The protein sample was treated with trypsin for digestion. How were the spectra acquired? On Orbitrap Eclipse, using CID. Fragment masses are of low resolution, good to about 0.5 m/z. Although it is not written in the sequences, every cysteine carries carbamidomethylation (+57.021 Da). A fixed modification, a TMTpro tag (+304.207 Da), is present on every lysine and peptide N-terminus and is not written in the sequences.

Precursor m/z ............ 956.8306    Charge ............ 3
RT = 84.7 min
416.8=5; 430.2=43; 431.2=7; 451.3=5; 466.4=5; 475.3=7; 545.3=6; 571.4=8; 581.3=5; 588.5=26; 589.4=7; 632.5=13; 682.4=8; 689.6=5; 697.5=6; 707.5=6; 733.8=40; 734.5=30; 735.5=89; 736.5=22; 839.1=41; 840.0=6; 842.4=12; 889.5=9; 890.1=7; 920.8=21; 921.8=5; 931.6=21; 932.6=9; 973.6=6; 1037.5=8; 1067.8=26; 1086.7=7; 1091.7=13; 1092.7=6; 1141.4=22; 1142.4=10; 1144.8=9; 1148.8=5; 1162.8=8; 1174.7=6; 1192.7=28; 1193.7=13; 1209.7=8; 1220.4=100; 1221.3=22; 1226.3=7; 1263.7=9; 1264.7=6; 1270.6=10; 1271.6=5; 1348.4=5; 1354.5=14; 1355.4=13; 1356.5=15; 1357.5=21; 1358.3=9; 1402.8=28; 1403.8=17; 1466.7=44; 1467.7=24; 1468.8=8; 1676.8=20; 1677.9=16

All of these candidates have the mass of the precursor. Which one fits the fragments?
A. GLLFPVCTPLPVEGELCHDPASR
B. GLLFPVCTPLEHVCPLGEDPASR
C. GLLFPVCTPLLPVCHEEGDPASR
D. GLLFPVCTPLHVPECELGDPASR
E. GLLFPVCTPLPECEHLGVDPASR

Candidate A, GLLFPVCTPLPVEGELCHDPASR.

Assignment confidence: 0.99
Peaks accounted for:
- 1220.4: b19++
- 735.5: b4+
- 1466.7: y13+
- 430.2: y4+
- 839.1: y15++
- 733.8: y13++
- 1192.7: b8+
- 1402.8: b10+
- 588.5: b3+
- 1067.8: y19++
- 1467.7: y13+ M+1
- 736.5: b4+ M+1
- 1141.4: y20++
- 931.6: b6+
- 1676.8: y15+
- 1403.8: b10+ M+1
- 1677.9: y15+ M+1
- 1091.7: b7+
- 1193.7: b8+ M+1
- 842.4: y7+
- 1270.6: y11+
- 932.6: b6+ M+1
- 889.5: y16++
- 682.4: y6+
- 1162.8: b18++
- 431.2: y4+ M+1
- 589.4: b3+ M+1
- 475.3: b2+
- 1092.7: b7+ M+1
- 545.3: y5+
- 1174.7: b8-H2O+
- 707.5: a4+
- 416.8: b5++
- 1271.6: y11+ M+1
- 466.4: b6++